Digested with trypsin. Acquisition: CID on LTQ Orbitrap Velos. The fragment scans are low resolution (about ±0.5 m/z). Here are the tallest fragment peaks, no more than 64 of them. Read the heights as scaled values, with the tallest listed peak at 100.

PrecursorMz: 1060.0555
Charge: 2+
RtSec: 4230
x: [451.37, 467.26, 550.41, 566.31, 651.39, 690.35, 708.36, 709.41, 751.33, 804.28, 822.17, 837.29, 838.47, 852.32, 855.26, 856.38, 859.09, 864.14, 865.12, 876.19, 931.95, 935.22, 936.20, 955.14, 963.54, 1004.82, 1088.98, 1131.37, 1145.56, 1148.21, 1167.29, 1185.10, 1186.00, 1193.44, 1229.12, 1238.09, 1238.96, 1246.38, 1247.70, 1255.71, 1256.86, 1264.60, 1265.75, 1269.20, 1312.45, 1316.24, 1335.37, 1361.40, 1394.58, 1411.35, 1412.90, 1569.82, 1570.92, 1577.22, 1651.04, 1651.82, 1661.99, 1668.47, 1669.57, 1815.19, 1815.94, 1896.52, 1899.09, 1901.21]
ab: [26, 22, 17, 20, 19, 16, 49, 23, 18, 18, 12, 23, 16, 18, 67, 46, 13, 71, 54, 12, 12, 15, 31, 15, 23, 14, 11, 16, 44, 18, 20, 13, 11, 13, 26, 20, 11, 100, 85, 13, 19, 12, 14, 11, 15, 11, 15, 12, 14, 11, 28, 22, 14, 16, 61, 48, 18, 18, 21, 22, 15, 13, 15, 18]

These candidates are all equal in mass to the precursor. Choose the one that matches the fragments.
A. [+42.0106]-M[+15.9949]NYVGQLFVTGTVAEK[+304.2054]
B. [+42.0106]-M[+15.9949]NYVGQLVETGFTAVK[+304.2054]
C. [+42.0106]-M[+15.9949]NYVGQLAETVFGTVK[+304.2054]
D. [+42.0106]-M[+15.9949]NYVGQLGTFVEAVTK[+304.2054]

C
Matched b and y ions stand at 9 for A, 12 for B, 17 for C and 9 for D.

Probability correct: 0.99
Annotated peaks: 451.37 = y1, 467.26 = b3, 550.41 = y2, 566.31 = b4, 651.39 = y3, 708.36 = y4, 709.41 = y4 isotope, 751.33 = b6, 855.26 = y5, 856.38 = y5 isotope, 864.14 = b7, 1255.71 = y9, 1264.60 = b11, 1394.58 = b12-17, 1569.82 = b14, 1570.92 = b14 isotope, 1815.94 = y14